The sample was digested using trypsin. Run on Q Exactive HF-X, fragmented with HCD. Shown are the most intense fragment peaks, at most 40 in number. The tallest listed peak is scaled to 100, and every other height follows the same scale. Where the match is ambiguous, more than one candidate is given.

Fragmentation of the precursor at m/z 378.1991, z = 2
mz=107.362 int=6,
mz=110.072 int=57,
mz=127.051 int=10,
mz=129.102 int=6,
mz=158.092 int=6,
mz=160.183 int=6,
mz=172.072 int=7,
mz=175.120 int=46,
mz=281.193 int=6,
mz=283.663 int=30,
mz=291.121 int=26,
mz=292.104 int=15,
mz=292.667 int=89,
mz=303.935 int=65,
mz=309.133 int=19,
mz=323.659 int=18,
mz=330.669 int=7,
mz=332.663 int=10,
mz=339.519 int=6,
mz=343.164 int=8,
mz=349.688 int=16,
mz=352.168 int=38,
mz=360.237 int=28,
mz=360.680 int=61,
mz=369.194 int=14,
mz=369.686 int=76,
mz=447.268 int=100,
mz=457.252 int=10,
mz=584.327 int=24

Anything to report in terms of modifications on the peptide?
None to report.

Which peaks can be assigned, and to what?
* 447.268 = y_4
* 292.667 = y_5²⁺
* 369.686 = p-NH3²⁺
* 110.072 = imm H
* 175.120 = y_1
* 283.663 = y_5-H2O²⁺
* 360.237 = y_3
* 291.121 = b_3-H2O
* 584.327 = y_5
* 309.133 = b_3
* 349.688 = y_6²⁺
* 292.104 = b_3-NH3
* 369.194 = p-H2O²⁺
* 172.072 = b_2
* 158.092 = y_1-NH3

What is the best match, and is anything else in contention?
GNHSGKR - 99%

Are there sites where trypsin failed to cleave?
1 left uncut: after K6.